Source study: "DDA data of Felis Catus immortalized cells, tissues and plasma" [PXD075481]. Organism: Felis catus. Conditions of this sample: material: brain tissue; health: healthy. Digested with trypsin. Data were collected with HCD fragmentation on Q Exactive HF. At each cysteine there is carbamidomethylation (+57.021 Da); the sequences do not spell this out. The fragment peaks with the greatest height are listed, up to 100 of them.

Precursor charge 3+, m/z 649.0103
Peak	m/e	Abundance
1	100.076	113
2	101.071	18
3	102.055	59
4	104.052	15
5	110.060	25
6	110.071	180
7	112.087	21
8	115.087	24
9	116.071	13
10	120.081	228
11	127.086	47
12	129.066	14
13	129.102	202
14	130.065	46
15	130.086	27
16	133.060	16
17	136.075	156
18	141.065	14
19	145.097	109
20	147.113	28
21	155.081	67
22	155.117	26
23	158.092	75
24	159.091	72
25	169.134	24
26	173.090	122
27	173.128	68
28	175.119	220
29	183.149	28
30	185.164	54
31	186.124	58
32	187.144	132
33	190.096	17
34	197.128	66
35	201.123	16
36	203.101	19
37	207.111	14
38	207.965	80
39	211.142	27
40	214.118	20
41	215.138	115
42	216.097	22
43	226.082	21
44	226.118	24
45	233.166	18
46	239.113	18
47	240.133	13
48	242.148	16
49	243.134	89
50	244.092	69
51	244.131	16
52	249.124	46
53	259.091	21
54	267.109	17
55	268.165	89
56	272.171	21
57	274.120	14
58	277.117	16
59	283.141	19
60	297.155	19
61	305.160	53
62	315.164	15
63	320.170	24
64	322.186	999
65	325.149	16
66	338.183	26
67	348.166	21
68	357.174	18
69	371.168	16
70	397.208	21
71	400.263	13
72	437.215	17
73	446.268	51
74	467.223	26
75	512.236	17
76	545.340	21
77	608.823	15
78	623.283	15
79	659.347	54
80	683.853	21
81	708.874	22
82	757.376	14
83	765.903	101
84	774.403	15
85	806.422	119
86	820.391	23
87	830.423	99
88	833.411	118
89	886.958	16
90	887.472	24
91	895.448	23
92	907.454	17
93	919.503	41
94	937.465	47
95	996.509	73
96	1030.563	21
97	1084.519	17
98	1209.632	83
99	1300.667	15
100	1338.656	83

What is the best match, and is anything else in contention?
ATLENVTNLRPLGEDFR
Probability: 99%

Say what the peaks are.
175.119 y1 +R
322.186 y2 +F
437.215 y3 +D
623.283 y5 +GE
833.411 y7 +PL
608.823 y10^2 +NLR
659.347 y11^2 +T
708.874 y12^2 +V
765.903 y13^2 +N
830.423 y14^2 +E
886.958 y15^2 +L
173.090 b2 +AT
158.092 y1-17
305.160 y2-17
1300.667 y11-17
155.081 b2-18
268.165 b3-18
397.208 b4-18
512.236 b5-17
145.097 a2
173.128 int VT-28
183.149 int PL-28
186.124 int NV-28
187.144 int TL-28
197.128 int TL-18
201.123 int VT
211.142 int PL
214.118 int NV
215.138 int TL
216.097 int TN
226.082 int EN-18
243.134 int LE
244.092 int EN
297.155 int NVT-18
315.164 int NVT
357.174 int LEN
102.055 immonium E
112.087 immonium R-17
120.081 immonium F

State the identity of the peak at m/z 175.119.
m/z 175.119 is identified as y1, representing the last residue (R), charge 1+.